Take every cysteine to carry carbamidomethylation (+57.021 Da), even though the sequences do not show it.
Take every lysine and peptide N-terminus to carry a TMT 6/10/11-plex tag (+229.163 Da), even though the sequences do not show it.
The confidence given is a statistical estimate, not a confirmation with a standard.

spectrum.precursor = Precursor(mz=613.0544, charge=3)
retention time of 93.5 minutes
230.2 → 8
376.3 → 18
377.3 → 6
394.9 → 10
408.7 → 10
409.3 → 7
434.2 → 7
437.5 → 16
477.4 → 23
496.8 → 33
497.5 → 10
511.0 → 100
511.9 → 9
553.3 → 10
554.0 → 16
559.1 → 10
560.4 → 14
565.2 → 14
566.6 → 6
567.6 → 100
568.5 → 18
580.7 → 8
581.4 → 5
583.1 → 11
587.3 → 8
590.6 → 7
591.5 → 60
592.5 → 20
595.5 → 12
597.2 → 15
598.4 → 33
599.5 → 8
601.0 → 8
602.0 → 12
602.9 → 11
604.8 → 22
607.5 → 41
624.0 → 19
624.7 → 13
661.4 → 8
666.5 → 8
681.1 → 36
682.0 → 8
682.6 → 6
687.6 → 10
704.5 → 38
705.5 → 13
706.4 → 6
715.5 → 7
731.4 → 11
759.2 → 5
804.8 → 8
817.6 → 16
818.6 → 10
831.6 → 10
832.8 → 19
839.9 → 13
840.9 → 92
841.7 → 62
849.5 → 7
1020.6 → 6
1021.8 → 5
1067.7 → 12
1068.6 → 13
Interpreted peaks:
376.3: y1
477.4: y2
591.5: y3
704.5: y4
817.6: y5
587.3: b1
437.5: b4(2+)
1020.6: b5
511.0: b5(2+)
567.6: b6(2+)
624.0: b7(2+)
681.1: b8(2+)
731.4: b9(2+)
566.6: y8-18(2+)
377.3: y1+i
592.5: y3+i
705.5: y4+i
818.6: y5+i
Potential peptides:
- KTQGFILNTK: 0.99
Chemical formula: C76[13C]12H148N17[15N]3O21 | Matched intensity: 43% | Backbone bonds with an ion: 7 of 9 | Protein match: WD repeat-containing protein 75 (WDR75, Q8IWA0) | Organism: Homo sapiens

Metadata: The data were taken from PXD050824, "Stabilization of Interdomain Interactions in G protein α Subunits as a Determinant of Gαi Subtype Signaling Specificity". Material from Homo sapiens was analysed. The digesting enzyme was trypsin. Spectra were recorded on Orbitrap Fusion using CID fragmentation. Expect fragment mass errors of up to 0.5 m/z.